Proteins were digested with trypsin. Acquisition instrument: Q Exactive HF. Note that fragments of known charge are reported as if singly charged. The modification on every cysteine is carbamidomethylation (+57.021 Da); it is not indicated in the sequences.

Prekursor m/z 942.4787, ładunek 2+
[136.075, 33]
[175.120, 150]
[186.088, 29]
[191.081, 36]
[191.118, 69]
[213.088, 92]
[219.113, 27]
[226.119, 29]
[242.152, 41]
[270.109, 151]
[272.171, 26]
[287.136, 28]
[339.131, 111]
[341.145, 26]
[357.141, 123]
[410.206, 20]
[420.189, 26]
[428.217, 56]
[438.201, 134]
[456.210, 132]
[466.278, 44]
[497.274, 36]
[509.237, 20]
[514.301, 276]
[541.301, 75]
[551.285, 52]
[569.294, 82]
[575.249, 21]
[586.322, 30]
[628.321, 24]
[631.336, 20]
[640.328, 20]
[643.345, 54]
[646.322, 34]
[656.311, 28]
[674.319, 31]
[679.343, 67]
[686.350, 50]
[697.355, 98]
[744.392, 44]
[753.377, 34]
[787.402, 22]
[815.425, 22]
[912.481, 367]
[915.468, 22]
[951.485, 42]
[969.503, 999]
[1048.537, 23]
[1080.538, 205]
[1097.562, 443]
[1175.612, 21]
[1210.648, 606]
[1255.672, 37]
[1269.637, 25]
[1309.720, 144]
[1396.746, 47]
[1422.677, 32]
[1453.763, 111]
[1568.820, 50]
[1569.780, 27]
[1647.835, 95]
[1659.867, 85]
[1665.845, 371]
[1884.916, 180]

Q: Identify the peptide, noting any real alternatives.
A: FAPDGSVLQGPATEPLER
Confidence: 99%

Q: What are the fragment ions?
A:
y1	175.120
y4	514.301
y5	643.345
y6	744.392
y7	815.425
y8	912.481
y9	969.503
y10	1097.562
y11	1210.648
y12	1309.720
y13	1396.746
y14	1453.763
y15	1568.820
y16	1665.845
b2	219.113
b6	575.249
b7	674.319
b8	787.402
b9	915.468
y2-NH3	287.136
y4-NH3	497.274
y9-H2O	951.485
y10-NH3	1080.538
y16-H2O	1647.835
b7-H2O	656.311
a2	191.118
a7	646.322
int QG	186.088
int PD	213.088
int GPA	226.119
int LQ	242.152
int PDG	270.109
int APDG	341.145
int PDGS	357.141
int PDGSV	456.210
int PDGSVL	569.294

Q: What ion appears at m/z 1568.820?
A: m/z 1568.820 is y15: the last 15 residues (DGSVLQGPATEPLER), charge 1+.